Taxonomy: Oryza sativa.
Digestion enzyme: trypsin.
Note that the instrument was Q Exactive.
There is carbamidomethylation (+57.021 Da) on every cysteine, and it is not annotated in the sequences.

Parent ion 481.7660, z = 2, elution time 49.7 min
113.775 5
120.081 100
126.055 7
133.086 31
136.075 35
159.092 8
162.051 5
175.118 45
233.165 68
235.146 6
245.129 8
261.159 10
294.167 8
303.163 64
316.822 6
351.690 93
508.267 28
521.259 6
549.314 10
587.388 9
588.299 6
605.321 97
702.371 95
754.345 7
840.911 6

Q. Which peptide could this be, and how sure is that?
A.
  IFPPFWR (0.95)

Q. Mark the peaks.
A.
- 120.081: immonium F
- 159.092: immonium W
- 175.118: y1+
- 233.165: a2+
- 245.129: internal FP
- 261.159: b2+
- 303.163: y4++
- 351.690: y5++
- 508.267: y3+
- 588.299: y4-NH3+
- 605.321: y4+
- 702.371: y5+

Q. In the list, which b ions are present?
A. b2.

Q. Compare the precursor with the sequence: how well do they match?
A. The computed m/z is 481.7660; the error is therefore 0.0 ppm.